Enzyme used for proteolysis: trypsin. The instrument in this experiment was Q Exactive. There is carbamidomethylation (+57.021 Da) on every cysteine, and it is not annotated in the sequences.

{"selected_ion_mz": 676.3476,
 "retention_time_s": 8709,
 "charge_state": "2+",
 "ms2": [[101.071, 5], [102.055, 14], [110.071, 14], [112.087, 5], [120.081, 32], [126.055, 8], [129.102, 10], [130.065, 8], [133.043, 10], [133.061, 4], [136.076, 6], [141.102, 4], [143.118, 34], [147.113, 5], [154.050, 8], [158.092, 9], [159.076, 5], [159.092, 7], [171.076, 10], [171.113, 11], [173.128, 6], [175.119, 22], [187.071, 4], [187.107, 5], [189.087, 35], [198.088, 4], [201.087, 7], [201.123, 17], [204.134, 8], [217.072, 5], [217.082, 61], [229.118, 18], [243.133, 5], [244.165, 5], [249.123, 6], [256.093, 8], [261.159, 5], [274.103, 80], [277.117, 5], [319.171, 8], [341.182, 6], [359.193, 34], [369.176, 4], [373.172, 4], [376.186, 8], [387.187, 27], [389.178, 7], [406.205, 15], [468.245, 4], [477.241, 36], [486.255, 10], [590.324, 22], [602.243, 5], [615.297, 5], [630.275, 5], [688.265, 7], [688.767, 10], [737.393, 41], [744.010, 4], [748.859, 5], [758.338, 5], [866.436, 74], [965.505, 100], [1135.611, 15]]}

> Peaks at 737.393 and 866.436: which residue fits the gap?
A difference of 129.043 is observed; it matches glutamate (E), residue mass 129.043.

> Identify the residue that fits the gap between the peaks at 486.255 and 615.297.
The match is glutamate (E): gap 129.042, residue mass 129.043.

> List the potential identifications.
1. SEGIVEFIASGSR (confidence 99%)

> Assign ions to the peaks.
175.119: y1, 319.171: y3, 406.205: y4, 477.241: y5, 590.324: y6, 737.393: y7, 866.436: y8, 965.505: y9, 1135.611: y11, 217.082: b2, 274.103: b3, 387.187: b4, 486.255: b5, 615.297: b6, 158.092: y1-NH3, 389.178: y4-NH3, 256.093: b3-H2O, 369.176: b4-H2O, 468.245: b5-H2O, 189.087: a2, 359.193: a4, 143.118: GI-CO internal, 159.076: AS internal, 171.113: GI internal, 187.071: EG internal, 201.123: VE-CO internal, 229.118: VE internal, 249.123: EF-CO internal, 261.159: FI internal, 277.117: EF internal, 376.186: VEF internal, 102.055: imm. E, 112.087: imm. R-NH3, 120.081: imm. F

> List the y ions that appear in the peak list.
y1, y3, y4, y5, y6, y7, y8, y9 and y11.

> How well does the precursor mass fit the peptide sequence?
The error is +2.0 ppm relative to the theoretical m/z of 676.3462.

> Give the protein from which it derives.
Staphylococcal nuclease domain-containing protein 1 (Bma-tsn-1, A0A1I9G1A5), residues 518 to 530.